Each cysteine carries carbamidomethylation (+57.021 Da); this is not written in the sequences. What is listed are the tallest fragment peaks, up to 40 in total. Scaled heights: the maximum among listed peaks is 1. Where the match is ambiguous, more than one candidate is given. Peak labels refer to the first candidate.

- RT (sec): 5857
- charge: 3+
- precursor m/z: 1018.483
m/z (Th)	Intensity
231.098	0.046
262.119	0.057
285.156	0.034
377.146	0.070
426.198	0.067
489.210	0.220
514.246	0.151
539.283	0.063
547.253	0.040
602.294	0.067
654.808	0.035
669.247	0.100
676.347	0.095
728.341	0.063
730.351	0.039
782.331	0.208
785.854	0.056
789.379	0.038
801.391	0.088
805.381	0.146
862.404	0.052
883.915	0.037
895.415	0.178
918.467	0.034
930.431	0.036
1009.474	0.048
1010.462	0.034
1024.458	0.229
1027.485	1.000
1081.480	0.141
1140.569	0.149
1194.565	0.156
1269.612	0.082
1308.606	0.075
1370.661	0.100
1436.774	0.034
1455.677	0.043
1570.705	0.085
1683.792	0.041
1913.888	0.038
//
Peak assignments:
m/z 489.21: y4
m/z 602.29: y5 +I
m/z 730.35: y6 +Q
m/z 801.39: y7 +A
m/z 930.43: y8 +E
m/z 1027.49: y9 +P
m/z 514.25: y9++
m/z 1140.57: y10 +I
m/z 1269.61: y11 +E
m/z 1370.66: y12 +T
m/z 669.25: b6
m/z 782.33: b7 +I
m/z 895.42: b8 +L
m/z 1024.46: b9 +E
m/z 1081.48: b10 +G
m/z 1194.57: b11 +L
m/z 1308.61: b12 +N
m/z 654.81: b12++
m/z 1455.68: b13 +F
m/z 728.34: b13++
m/z 1570.71: b14 +N(+0.98)
m/z 785.85: b14++
m/z 1683.79: b15 +L
m/z 1913.89: b17 +TE
m/z 1009.47: y9-H2O
m/z 1010.46: y9-NH3
m/z 883.92: b16-H2O++
m/z 231.10: TE internal
m/z 262.12: NF internal
m/z 285.16: GLN internal
m/z 377.15: NFN(+0.98) internal
m/z 426.20: PEAQ internal
m/z 539.28: PEAQI internal
Proposed sequence: ADTHDEILEGLNFN(+0.98)LTEIPEAQIHEGF (99%)
Elemental formula: C135H201N33O48
Calculated monoisotopic mass: 3052.4302 Da
Matched intensity: 90%
Backbone bonds with an ion: 18 of 26
Taxon: Homo sapiens
Precursor neutral mass: 3052.427 Da

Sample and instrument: The sample derives from Homo sapiens. Experimental condition: material: lung tissue; clinical group: adjacent non-malignant lung tissue; method: nanoLC-MS/MS, Q Exactive Plus, data-dependent, label-free. Fragmentation | HCD.